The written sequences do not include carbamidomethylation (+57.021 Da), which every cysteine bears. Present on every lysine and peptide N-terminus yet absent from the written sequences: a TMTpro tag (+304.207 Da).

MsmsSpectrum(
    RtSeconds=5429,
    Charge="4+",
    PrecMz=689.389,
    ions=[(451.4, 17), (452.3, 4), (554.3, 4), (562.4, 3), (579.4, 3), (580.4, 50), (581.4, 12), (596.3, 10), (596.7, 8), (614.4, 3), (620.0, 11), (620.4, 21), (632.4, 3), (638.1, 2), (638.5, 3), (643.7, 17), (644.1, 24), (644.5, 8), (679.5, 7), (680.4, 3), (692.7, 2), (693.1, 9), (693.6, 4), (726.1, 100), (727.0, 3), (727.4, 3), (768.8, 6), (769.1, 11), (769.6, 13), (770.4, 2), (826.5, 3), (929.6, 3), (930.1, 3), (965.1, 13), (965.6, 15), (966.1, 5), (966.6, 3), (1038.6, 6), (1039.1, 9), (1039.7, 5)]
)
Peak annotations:
| m/z | ion |
|---|---|
| 451.4 | y1 |
| 580.4 | y2 |
| 679.5 | y3 |
| 826.5 | y4 |
| 632.4 | b6²⁺ |
| 929.6 | b11²⁺ |
| 965.1 | b12²⁺ |
| 1038.6 | b13²⁺ |
| 452.3 | y1 M+1 |
| 581.4 | y2 M+1 |
| 680.4 | y3 M+1 |
Hits:
- EQLKGVM(ox)DNFAAFVEK	0.99
Mods: oxidation on M7; Monoisotopic mass: 2753.5244 Da; Share of listed intensity explained: 28%; Bonds covered: 6 of 15; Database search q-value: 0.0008; Observed mass: 2753.527 Da

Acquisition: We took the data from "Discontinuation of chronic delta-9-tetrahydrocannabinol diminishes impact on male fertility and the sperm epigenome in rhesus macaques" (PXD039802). Sample from Macaca mulatta. Conditions of this sample: run type: fraction series; material: seminal fluid; mixed conditions: pre-THC, moderate THC, heavy THC and post-discontinuation samples plus pooled reference. Proteins were digested with trypsin. Mass spectrometer used: Orbitrap Fusion. Fragments were measured at unit resolution, so match them within 0.5 m/z.